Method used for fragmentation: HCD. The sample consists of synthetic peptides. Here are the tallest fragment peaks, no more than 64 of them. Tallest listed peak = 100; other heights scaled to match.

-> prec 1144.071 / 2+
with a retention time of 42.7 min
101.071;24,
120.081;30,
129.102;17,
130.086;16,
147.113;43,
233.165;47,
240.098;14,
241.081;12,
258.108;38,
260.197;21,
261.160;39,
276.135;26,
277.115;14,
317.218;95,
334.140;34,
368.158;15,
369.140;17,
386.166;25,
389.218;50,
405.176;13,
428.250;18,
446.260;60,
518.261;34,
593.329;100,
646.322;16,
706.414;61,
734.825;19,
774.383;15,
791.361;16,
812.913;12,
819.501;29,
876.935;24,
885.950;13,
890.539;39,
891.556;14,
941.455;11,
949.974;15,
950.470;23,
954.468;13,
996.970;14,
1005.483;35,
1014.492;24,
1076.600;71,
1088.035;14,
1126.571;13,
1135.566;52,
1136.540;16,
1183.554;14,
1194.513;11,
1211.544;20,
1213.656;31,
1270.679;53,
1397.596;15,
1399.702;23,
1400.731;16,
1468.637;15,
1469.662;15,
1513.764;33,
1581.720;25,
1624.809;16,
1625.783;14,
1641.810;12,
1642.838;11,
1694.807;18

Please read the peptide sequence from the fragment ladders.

The neutral mass of the precursor (m/z 1144.071, 2+) is 2286.127 Da.

From a start of water plus a proton (19.018), the y ions read from the C-terminal end:
y1 147.113: +128.095 = K
y2 260.197: +113.084 = L/I
y3 317.218: +57.021 = G
y4 446.260: +129.042 = E
y5 593.329: +147.069 = F
y6 706.414: +113.085 = L/I
y7 819.501: +113.087 = L/I
y8 890.539: +71.038 = A
y ion 1076.600: +186.061 = a gap, perhaps W, or A + D, or E + G
y ion 1213.656: +137.056 = H
y ion 1270.679: +57.023 = G
y ion 1513.764: +243.085 = a gap, perhaps D + Q, or E + N, or G + W
y ion 1641.810: +128.046 = Q
Difference between MH+ and the last y ion: 645.32 = a stretch of undetermined residues

Series: b; read from: N-terminus; start: a proton (1.007):
b2 261.160: +260.153 = a gap, perhaps F + L/I
b3 389.218: +128.058 = Q
b4 518.261: +129.043 = E
b5 646.322: +128.061 = Q
b6 774.383: +128.061 = Q
b ion 1211.544: +437.161 = a stretch of undetermined residues
b ion 1397.596: +186.052 = a gap, perhaps A + D, or E + G
b ion 1468.637: +71.041 = A
b ion 1581.720: +113.083 = L/I
b ion 1694.807: +113.087 = L/I

The steps fix (260.153 Da)QEQQ(243.085 Da)GH(186.052 Da)ALLFEGLK, where a mass stands for residues that they leave open. L stands for leucine or isoleucine, which have the same mass.

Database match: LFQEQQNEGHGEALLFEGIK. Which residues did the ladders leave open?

260.153 Da is LF, whose residues add up to 260.152.
243.085 Da is NE, whose residues add up to 243.086.
186.052 Da is GE, whose residues add up to 186.064.
Whole peptide: calculated 2286.128 Da, measured 2286.127.

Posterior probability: 0.99
Ions assigned: 101.071 -> Imm-Q, 120.081 -> Imm-F, 129.102 -> y1-H2O, 130.086 -> y1-NH3, 147.113 -> y1, 233.165 -> a2, 240.098 -> internal QE-H2O, 258.108 -> internal QE, 260.197 -> y2, 261.160 -> b2, 276.135 -> internal FQ, 317.218 -> y3, 334.140 -> internal FEG, 368.158 -> internal QEQ-H2O, 386.166 -> internal QEQ, 389.218 -> b3, 405.176 -> internal FQE, 428.250 -> y4-H2O, 446.260 -> y4, 518.261 -> b4, 593.329 -> y5, 646.322 -> b5, 706.414 -> y6, 734.825 -> b13++, 774.383 -> b6, 791.361 -> b14++, 819.501 -> y7, 876.935 -> y16-NH3++, 890.539 -> y8, 941.455 -> y17-NH3++, 949.974 -> y17++, 950.470 -> y17++ iso1, 1076.600 -> y10, 1135.566 -> precursor-NH3++, 1183.554 -> a10, 1194.513 -> b10-NH3, 1211.544 -> b10, 1213.656 -> y11, 1270.679 -> y12, 1397.596 -> b12, 1468.637 -> b13, 1513.764 -> y14, 1581.720 -> b14, 1624.809 -> y15-NH3, 1641.810 -> y15, 1694.807 -> b15